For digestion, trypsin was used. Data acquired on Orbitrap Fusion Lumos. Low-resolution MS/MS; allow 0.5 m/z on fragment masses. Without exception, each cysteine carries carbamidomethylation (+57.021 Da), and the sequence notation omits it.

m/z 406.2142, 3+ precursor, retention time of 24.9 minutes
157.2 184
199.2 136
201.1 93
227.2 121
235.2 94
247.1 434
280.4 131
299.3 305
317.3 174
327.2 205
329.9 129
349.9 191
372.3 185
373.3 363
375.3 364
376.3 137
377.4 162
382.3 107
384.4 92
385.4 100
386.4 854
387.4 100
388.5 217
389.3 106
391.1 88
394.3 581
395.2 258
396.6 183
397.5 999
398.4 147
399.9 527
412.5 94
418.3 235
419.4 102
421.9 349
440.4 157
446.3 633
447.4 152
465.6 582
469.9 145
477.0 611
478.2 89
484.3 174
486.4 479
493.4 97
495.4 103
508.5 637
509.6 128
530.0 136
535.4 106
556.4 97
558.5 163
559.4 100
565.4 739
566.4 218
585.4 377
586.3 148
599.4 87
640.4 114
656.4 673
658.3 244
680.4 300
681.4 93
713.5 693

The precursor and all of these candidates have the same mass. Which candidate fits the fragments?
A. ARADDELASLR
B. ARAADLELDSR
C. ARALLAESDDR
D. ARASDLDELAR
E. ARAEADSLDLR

ARADDELASLR, labeled A. The counts of b and y ions that match are 11 for A, 4 for B, 3 for C, 4 for D and 4 for E.

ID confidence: secure, 99%
Assignments:
ion	m/z
y3	375.3
y4	446.3
y5++	280.4
y9++	495.4
b3	299.3
b6	658.3
b6++	329.9
b7++	386.4
b8++	421.9
b9++	465.6
y1-H2O	157.2
y4 isotope	447.4